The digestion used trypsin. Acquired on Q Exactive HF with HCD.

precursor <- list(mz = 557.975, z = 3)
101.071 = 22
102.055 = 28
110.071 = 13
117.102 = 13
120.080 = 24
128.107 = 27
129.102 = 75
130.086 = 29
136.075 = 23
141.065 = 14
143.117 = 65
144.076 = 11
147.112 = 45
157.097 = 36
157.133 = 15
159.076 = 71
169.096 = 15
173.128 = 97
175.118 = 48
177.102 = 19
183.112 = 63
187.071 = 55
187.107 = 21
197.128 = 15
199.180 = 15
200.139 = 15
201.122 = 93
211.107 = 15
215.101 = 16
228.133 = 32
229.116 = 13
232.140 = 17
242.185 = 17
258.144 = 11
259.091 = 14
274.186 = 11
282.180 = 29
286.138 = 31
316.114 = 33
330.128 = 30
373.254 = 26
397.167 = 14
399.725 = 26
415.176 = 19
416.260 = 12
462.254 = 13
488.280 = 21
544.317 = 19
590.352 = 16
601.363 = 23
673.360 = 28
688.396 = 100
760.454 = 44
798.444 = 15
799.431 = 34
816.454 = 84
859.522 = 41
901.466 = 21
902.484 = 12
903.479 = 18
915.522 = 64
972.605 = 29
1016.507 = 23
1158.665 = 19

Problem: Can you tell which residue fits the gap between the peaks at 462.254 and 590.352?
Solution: Subtraction gives 128.098, which matches the residue mass of lysine (K) (128.095).

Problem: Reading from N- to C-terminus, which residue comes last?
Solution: Lysine, written K.

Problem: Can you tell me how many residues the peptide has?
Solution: Peptide length = 15 residues.

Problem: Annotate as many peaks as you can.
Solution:
102.055,imm(E)
129.102,a2
130.086,y1-NH3
147.112,y1
157.097,b2
258.144,a3
286.138,b3
316.114,internal GEE
397.167,b4-H2O
415.176,b4
462.254,y4
590.352,y5
760.454,y7
859.522,y8
972.605,y9
1158.665,y10

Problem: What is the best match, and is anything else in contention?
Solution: VGEEVE(+57.02)IVGIKDTVK, probability 0.85; else something unlisted, probability 0.15

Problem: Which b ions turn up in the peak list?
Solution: b2, b3 and b4.

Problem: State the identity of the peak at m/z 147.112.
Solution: Peak m/z 147.112 -> y1: the last residue (K), charge 1+.

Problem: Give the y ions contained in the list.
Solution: y1, y4, y5, y7, y8, y9 and y10.

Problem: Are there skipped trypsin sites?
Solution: 1, namely after K11.